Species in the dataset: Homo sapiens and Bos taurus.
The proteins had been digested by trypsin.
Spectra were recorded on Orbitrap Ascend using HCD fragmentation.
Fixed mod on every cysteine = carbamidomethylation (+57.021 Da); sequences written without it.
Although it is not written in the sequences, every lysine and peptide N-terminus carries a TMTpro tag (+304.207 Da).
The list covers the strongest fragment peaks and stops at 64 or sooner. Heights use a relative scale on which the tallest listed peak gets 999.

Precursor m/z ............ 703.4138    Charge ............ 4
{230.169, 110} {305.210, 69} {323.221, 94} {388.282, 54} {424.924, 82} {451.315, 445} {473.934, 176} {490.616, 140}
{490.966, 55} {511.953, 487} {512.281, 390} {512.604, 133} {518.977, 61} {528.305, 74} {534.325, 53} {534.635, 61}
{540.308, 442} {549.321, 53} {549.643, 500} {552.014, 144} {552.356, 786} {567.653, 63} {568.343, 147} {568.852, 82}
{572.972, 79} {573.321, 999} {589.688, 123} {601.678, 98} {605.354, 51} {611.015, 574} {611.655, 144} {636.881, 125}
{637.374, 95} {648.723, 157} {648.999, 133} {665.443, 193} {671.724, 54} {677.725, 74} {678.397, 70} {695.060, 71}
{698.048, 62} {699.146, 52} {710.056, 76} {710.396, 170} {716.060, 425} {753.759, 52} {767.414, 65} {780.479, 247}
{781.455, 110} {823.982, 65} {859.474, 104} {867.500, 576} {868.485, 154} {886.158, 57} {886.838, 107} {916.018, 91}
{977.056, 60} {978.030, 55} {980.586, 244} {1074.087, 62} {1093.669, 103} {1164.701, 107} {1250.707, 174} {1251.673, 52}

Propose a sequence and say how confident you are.
KNGGLGHM(ox)NIALLSDLTK
Posterior probability: 0.90

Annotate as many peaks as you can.
573.321 = b(11)³⁺; 552.356 = y(2); 867.500 = y(5); 611.015 = b(12)³⁺; 549.643 = b(10)³⁺; 511.953 = b(9)³⁺; 451.315 = y(1); 716.060 = b(15)³⁺; 780.479 = y(4); 980.586 = y(6); 665.443 = y(3); 473.934 = b(8)³⁺; 710.396 = b(8)²⁺; 568.343 = b(6)²⁺; 636.881 = b(7)²⁺; 1164.701 = y(8); 859.474 = b(11)²⁺; 1093.669 = y(7); 916.018 = b(12)²⁺; 424.924 = b(7)³⁺; 677.725 = b(14)³⁺; 305.210 = intact tag; 767.414 = b(9)²⁺; 699.146 = prec-NH3⁴⁺; 753.759 = b(16)³⁺

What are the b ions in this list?
b6, b7, b8, b9, b10, b11, b12, b14, b15 and b16.

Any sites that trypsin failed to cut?
n = 1; after K1.

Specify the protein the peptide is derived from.
Thioredoxin-dependent peroxide reductase, mitochondrial (PRDX3, P30048, Homo sapiens), residues 149 to 166; number of other genes with the same peptide: 1.